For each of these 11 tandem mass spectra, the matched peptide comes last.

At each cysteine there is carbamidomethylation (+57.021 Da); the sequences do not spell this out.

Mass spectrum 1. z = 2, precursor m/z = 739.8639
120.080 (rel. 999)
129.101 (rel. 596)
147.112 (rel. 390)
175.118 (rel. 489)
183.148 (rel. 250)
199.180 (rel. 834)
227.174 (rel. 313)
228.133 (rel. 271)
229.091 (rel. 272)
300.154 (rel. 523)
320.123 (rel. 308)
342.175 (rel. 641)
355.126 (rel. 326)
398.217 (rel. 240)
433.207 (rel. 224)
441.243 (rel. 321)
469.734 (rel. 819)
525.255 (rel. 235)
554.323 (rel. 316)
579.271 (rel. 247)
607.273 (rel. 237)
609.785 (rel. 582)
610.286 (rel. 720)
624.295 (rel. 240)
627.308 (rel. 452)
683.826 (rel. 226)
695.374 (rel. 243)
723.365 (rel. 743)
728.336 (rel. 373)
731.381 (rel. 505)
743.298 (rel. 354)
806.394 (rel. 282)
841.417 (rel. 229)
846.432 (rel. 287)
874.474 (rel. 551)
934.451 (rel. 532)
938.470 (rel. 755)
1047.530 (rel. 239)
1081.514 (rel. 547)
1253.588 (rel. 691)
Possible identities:
#1 IFHNESMGQLFR	90%
Calculated monoisotopic mass: 1477.7136 Da
Precursor mass error: -0.3 ppm
Explained intensity: 24%
Precursor neutral mass: 1477.713 Da
Residues whose order the peaks leave open: I1-F2, N4-S6, M7-L10
Fragment assignments: 120.080 -> Imm-F, 175.118 -> y1, 398.217 -> b3, 579.271 -> b10(2+), 609.785 -> y10(2+), 610.286 -> y10(2+) M+1, 728.336 -> b6, 1081.514 -> y9

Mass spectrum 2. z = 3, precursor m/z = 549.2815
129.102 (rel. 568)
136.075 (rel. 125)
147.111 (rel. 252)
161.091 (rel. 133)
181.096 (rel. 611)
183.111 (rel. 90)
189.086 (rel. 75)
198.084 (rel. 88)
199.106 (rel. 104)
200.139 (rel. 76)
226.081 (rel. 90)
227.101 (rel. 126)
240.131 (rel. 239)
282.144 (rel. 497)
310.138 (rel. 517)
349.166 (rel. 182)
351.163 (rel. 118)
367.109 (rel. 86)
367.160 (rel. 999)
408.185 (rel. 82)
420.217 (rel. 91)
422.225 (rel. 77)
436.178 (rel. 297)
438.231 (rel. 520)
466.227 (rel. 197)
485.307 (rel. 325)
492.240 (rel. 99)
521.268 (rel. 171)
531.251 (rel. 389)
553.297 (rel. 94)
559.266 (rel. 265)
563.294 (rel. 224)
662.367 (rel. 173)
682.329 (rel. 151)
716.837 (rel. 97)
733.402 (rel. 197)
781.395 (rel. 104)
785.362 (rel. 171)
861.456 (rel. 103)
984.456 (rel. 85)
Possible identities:
#1 KATEEPEQAVTISDK	99%
Calculated monoisotopic mass: 1644.8206 Da
Precursor mass error: +1.2 ppm
Explained intensity: 28%
Precursor neutral mass: 1644.823 Da
Residues whose order the peaks leave open: K1-A2, T3-E5, P6-E7, T11-I12, S13-D14
Fragment assignments: 129.102 -> y1-H2O, 147.111 -> y1, 183.111 -> b2-NH3, 200.139 -> b2, 349.166 -> y3, 422.225 -> y8-H2O(2+), 559.266 -> b5, 563.294 -> y5, 662.367 -> y6, 733.402 -> y7, 785.362 -> b7, 861.456 -> y8, 984.456 -> b9

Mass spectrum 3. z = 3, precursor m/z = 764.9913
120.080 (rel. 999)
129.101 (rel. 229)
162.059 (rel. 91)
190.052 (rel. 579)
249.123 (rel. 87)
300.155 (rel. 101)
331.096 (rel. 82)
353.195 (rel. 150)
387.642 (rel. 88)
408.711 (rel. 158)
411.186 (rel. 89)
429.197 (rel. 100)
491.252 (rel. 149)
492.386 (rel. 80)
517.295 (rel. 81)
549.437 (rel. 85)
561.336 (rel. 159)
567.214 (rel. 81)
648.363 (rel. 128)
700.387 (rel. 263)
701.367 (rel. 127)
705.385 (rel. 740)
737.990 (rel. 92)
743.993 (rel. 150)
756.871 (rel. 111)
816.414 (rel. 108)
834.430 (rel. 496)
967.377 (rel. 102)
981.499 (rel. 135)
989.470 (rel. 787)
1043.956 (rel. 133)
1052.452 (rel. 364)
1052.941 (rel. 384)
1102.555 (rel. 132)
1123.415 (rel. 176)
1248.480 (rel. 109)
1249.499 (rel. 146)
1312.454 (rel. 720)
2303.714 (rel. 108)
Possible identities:
#1 [Acetyl]-M[Oxidation]DETRFEDDDFEGSTANKK	90%
Calculated monoisotopic mass: 2291.9488 Da
Precursor mass error: +1.4 ppm
Explained intensity: 60%
Precursor neutral mass: 2291.952 Da
Residues whose order the peaks leave open: D2-E7, T15-K19
Fragment assignments: 120.080 -> Imm-F, 129.101 -> y1-H2O, 162.059 -> a1, 190.052 -> b1, 353.195 -> y7(2+), 408.711 -> y8-H2O(2+), 491.252 -> y9(2+), 561.336 -> y5, 648.363 -> y6, 705.385 -> y7, 816.414 -> y8-H2O, 834.430 -> y8, 967.377 -> b7, 981.499 -> y9, 1052.452 -> y18(2+), 1312.454 -> b10

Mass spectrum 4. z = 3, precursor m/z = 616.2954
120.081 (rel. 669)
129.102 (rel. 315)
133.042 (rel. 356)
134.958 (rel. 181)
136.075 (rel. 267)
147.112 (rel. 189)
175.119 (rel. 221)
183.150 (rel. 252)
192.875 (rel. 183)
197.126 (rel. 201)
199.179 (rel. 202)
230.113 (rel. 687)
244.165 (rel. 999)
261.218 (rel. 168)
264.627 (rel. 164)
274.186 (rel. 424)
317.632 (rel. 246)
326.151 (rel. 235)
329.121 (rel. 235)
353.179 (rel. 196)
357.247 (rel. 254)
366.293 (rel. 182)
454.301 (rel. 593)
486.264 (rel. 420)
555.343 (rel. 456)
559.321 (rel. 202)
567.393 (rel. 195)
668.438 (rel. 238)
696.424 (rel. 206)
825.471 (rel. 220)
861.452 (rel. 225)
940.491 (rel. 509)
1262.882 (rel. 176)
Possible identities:
#1 TQPFCCLDEELPLPK	99%
Calculated monoisotopic mass: 1845.8641 Da
Precursor mass error: +0.1 ppm
Explained intensity: 51%
Precursor neutral mass: 1845.864 Da
Residues whose order the peaks leave open: T1-Q2, P3-L7
Fragment assignments: 120.081 -> Imm-F, 129.102 -> y1-H2O, 133.042 -> Imm-C(cam), 147.112 -> y1, 230.113 -> b2, 244.165 -> y2, 357.247 -> y3, 454.301 -> y4, 567.393 -> y5, 696.424 -> y6, 825.471 -> y7, 940.491 -> y8

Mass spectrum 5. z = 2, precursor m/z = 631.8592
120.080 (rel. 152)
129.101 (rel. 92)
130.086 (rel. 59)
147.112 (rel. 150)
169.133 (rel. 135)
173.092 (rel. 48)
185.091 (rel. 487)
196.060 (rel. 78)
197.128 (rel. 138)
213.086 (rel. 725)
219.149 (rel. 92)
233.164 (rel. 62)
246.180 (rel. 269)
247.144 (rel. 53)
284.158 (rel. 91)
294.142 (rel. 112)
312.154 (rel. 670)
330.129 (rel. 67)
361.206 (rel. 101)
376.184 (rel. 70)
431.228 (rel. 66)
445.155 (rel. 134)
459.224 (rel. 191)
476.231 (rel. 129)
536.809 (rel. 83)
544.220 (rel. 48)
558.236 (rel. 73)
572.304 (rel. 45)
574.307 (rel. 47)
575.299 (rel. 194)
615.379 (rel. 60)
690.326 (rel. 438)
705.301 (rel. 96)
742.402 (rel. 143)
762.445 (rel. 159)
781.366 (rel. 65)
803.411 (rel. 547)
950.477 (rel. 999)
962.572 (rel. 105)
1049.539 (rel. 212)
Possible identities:
#1 TAQSIFGGIVAAK	90%
Calculated monoisotopic mass: 1261.7030 Da
Precursor mass error: +0.6 ppm
Explained intensity: 12%
Precursor neutral mass: 1261.704 Da
Residues whose order the peaks leave open: T1-A2, S4-I5, G7-A12
Fragment assignments: 120.080 -> Imm-F, 129.101 -> y1-H2O, 130.086 -> y1-NH3, 147.112 -> y1, 173.092 -> b2, 536.809 -> y11-H2O(2+), 615.379 -> y7, 762.445 -> y8, 962.572 -> y10

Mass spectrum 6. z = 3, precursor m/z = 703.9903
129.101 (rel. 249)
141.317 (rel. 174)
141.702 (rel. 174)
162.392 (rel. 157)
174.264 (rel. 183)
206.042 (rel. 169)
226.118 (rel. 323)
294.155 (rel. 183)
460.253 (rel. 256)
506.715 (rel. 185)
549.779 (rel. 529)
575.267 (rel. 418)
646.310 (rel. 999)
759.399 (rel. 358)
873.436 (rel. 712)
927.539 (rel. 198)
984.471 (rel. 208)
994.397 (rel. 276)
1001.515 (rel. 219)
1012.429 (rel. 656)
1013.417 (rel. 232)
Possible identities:
#1 VGHCVQEDSPQNLADEVGR	90%
Calculated monoisotopic mass: 2108.9545 Da
Precursor mass error: -2.6 ppm
Explained intensity: 75%
Precursor neutral mass: 2108.949 Da
Residues whose order the peaks leave open: V1-H3, C4-S9, A14-D15, E16-R19
Fragment assignments: 129.101 -> a2, 226.118 -> internal-PQ, 294.155 -> b3, 460.253 -> y4, 506.715 -> b9(2+), 549.779 -> y10(2+), 646.310 -> y6, 759.399 -> y7, 873.436 -> y8, 984.471 -> y9-NH3, 994.397 -> b9-H2O, 1001.515 -> y9, 1012.429 -> b9

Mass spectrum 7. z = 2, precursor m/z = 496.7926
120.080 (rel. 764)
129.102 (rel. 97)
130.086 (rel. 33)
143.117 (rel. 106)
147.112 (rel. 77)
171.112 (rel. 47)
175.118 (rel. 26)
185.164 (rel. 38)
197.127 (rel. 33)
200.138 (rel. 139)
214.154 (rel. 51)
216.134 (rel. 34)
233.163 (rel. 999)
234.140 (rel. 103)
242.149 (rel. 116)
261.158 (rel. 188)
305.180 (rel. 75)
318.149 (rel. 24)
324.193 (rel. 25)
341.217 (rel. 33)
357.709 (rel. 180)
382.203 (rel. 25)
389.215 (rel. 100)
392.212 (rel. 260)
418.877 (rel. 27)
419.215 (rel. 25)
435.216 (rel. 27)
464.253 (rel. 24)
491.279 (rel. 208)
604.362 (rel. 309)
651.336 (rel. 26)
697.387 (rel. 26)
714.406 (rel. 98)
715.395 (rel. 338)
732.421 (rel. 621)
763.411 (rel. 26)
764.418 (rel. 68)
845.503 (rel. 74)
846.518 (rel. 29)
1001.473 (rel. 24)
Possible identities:
#1 FIQLVSASK	99%
Calculated monoisotopic mass: 991.5702 Da
Precursor mass error: +0.4 ppm
Explained intensity: 86%
Precursor neutral mass: 991.571 Da
Residues whose order the peaks leave open: none
Fragment assignments: 120.080 -> Imm-F, 129.102 -> y1-H2O, 130.086 -> y1-NH3, 147.112 -> y1, 214.154 -> internal-IQ-CO, 216.134 -> y2-H2O, 233.163 -> a2, 234.140 -> y2, 242.149 -> internal-IQ, 261.158 -> b2, 305.180 -> y3, 341.217 -> internal-QLV, 357.709 -> y7-H2O(2+), 389.215 -> b3, 392.212 -> y4, 491.279 -> y5, 604.362 -> y6, 714.406 -> y7-H2O, 715.395 -> y7-NH3, 732.421 -> y7, 845.503 -> y8

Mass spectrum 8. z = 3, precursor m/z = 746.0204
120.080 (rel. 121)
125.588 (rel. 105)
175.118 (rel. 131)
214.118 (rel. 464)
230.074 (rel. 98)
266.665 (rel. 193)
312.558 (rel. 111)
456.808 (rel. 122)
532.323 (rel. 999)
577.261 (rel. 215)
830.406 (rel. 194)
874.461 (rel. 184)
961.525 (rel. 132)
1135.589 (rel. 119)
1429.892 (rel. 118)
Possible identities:
#1 VNFTDPEGPGSSSSDNIPLFR	90%
Calculated monoisotopic mass: 2235.0444 Da
Precursor mass error: -2.2 ppm
Explained intensity: 86%
Precursor neutral mass: 2235.039 Da
Residues whose order the peaks leave open: V1-N2, F3-D5, P6-S11, D15-I17, P18-F20
Fragment assignments: 120.080 -> Imm-F, 175.118 -> y1, 214.118 -> b2, 230.074 -> internal-DN, 266.665 -> y4(2+), 532.323 -> y4, 577.261 -> b5, 830.406 -> y16(2+), 874.461 -> y7, 961.525 -> y8, 1135.589 -> y10

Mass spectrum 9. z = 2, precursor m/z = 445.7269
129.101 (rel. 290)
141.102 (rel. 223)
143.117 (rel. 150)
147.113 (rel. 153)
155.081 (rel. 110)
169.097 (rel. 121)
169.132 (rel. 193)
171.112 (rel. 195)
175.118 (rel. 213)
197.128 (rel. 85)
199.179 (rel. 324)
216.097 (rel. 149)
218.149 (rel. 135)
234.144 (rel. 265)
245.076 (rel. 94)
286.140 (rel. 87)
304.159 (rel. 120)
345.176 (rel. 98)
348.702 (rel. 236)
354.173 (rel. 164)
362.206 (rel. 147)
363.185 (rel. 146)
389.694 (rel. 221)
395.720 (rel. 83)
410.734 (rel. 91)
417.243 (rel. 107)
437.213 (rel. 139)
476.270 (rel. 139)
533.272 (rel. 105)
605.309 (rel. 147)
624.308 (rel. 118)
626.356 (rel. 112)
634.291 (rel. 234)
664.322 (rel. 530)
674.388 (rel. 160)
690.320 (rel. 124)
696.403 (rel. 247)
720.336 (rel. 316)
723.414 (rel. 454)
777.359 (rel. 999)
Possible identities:
#1 LGDEIESK	99%
Calculated monoisotopic mass: 889.4393 Da
Precursor mass error: -0.0 ppm
Explained intensity: 39%
Precursor neutral mass: 889.439 Da
Residues whose order the peaks leave open: none
Fragment assignments: 129.101 -> y1-H2O, 143.117 -> a2, 147.113 -> y1, 171.112 -> b2, 234.144 -> y2, 286.140 -> b3, 345.176 -> y3-H2O, 363.185 -> y3, 437.213 -> prec-NH3(2+), 476.270 -> y4, 605.309 -> y5, 720.336 -> y6, 777.359 -> y7

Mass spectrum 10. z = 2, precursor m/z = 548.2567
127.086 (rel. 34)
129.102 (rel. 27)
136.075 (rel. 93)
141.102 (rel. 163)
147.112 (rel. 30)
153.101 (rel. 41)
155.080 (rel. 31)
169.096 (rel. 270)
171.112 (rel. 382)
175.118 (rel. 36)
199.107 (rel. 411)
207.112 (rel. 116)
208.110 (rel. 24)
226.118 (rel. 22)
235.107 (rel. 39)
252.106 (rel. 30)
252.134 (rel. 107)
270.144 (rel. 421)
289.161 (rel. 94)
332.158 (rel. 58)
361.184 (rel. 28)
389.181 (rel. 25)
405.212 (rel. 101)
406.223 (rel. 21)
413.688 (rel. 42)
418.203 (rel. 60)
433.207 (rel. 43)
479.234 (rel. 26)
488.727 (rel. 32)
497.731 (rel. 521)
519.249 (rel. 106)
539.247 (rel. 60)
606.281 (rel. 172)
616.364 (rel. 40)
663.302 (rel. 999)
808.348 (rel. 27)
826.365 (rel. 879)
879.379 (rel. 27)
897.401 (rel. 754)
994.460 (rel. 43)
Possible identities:
#1 TPAYGSTEGGR	99%
Calculated monoisotopic mass: 1094.4993 Da
Precursor mass error: -0.4 ppm
Explained intensity: 94%
Precursor neutral mass: 1094.499 Da
Residues whose order the peaks leave open: none
Fragment assignments: 136.075 -> Imm-Y, 141.102 -> internal-PA-CO, 169.096 -> internal-PA, 171.112 -> a2, 175.118 -> y1, 199.107 -> b2, 207.112 -> internal-AY-CO, 235.107 -> internal-AY, 252.134 -> b3-H2O, 270.144 -> b3, 289.161 -> y3, 332.158 -> y7(2+), 389.181 -> internal-PAYG, 405.212 -> a4, 413.688 -> y8(2+), 418.203 -> y4, 433.207 -> b4, 488.727 -> y10-H2O(2+), 497.731 -> y10(2+), 519.249 -> y5, 539.247 -> prec-H2O(2+), 606.281 -> y6, 663.302 -> y7, 808.348 -> y8-H2O, 826.365 -> y8, 897.401 -> y9, 994.460 -> y10

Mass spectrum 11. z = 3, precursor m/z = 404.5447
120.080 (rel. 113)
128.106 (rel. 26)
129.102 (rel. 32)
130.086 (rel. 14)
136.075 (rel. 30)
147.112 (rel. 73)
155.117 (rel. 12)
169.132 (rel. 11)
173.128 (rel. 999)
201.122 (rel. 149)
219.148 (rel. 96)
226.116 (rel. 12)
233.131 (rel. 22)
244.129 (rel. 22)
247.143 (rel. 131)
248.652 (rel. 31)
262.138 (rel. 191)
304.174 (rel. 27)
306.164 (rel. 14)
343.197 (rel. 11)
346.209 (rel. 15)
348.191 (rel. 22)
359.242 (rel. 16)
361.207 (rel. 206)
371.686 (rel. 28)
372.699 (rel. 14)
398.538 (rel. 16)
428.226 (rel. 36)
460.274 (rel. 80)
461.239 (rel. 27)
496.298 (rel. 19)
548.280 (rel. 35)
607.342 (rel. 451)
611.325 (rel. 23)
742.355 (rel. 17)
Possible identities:
#1 QDILMDHALR	90%
Calculated monoisotopic mass: 1210.6128 Da
Precursor mass error: -0.5 ppm
Explained intensity: 7%
Precursor neutral mass: 1210.612 Da
Residues whose order the peaks leave open: Q1-I3, A8-R10
Fragment assignments: 248.652 -> y4(2+), 306.164 -> y5(2+), 359.242 -> y3, 371.686 -> y6(2+), 398.538 -> prec-H2O(3+), 428.226 -> y7(2+), 496.298 -> y4, 611.325 -> y5, 742.355 -> y6

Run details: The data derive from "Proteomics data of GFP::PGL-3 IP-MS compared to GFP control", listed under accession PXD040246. Sample from Caenorhabditis elegans. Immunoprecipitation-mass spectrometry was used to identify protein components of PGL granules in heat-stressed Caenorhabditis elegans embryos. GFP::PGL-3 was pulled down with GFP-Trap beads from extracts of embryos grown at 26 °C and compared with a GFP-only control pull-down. Experimental condition: material: embryos; treatment: heat stress (26 °C); extract: GFP-Trap immunoprecipitation. The digesting enzyme was trypsin. Instrument and fragmentation method: Orbitrap Exploris 480, HCD.